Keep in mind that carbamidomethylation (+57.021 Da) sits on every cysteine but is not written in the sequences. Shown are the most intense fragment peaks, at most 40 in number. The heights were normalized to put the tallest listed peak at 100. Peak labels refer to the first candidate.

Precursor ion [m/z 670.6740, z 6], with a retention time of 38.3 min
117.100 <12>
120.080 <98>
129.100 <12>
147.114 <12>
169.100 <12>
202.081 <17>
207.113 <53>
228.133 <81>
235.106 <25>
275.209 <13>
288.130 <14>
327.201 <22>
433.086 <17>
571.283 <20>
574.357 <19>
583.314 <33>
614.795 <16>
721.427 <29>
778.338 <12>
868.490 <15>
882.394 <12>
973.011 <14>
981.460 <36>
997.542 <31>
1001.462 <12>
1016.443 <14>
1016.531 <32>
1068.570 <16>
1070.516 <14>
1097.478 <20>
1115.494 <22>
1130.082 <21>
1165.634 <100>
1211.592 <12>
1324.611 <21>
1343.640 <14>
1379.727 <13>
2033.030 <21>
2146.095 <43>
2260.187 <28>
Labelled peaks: 1165.634 y10, 120.080 imm. F, 228.133 b2, 2146.095 y19, 981.460 b9-H2O, 583.314 y10++, 1016.531 y18++, 997.542 y8, 721.427 y6, 327.201 b3, 1324.611 b13-H2O, 1130.082 y20++, 571.283 b11++, 574.357 y5, 614.795 b12++, 1068.570 y9, 868.490 y7, 973.011 y17++, 1070.516 b10, 1379.727 y12, 275.209 y2, 147.114 y1, 169.100 internal-PA
Putative IDs:
  VQVADNKDEAASNIASFLNSSIVEHDVPAEFFADLKK	0.99
Modifications: none | Error: +1.1 ppm | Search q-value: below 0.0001

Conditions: Sample conditions: organism: Schwanniomyces etchellsii; strain: CECT 11406; material: yeast cells. Digestion protease: trypsin. Instrument = TripleTOF 6600+.